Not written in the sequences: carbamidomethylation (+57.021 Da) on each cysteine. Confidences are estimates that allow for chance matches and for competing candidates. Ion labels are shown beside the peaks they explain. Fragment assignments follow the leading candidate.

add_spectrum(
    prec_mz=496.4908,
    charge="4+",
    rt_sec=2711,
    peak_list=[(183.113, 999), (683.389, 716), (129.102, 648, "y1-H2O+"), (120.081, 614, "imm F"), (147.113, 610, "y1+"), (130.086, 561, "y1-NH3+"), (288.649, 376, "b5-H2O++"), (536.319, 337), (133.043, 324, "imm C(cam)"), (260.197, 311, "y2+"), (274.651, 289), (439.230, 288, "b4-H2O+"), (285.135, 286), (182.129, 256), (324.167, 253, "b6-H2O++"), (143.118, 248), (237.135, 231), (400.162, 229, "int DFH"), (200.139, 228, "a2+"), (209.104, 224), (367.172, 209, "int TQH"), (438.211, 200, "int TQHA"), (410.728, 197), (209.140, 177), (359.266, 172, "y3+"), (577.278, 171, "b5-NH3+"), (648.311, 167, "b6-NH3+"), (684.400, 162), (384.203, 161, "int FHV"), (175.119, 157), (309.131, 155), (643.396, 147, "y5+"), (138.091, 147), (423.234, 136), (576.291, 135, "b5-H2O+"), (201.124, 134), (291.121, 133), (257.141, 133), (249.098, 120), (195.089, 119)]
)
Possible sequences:
1. QVTQHAVEGDCDFHVLK (prob. 90%)
Modified residues: only the fixed ones
Molecular formula: C85H131N25O28S
Theoretical neutral mass: 1981.9316 Da
Precursor mass error: +1.3 ppm
Share of listed intensity explained: 52%
Bond coverage: 4 of 16
Order not shown by the fragments: Q1-D12, F13-H14

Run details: The protease used was trypsin. Mass spectrometer Q Exactive, fragmentation HCD.